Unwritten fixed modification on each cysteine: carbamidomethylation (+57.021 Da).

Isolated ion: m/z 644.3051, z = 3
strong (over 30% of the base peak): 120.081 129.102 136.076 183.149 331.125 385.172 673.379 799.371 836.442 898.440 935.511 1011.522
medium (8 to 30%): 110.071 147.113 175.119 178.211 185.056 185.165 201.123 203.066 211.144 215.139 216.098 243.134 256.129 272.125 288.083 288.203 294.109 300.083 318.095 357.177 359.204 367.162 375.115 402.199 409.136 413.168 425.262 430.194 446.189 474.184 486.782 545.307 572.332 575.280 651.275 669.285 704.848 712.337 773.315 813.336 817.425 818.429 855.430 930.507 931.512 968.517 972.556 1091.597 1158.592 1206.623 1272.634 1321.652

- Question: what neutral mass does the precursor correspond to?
  The neutral mass is 1929.893 Da, from (m/z − 1.00728) × 3.

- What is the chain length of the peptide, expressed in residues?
  17 residues.

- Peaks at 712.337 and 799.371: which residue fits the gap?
  The spacing comes out at 87.034. That corresponds to serine (S), residue mass 87.032.

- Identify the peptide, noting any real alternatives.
  PIEDGM[Oxidation]NFIVSHTDSPR (0.99)

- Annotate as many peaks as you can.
  110.071  imm. H
120.081  imm. F
175.119  y1
183.149  a2
211.144  b2
359.204  y3
575.280  y5
712.337  y6
773.315  b7
799.371  y7
898.440  y8
1011.522  y9
1158.592  y10
1272.634  y11

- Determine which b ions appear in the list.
  b2 and b7.

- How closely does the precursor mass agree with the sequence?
  The computed m/z is 644.3036; the error is therefore +2.3 ppm.

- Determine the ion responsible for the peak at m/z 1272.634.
  Assignment for m/z 1272.634: y11, i.e. the last 11 residues (NFIVSHTDSPR), charge 1+.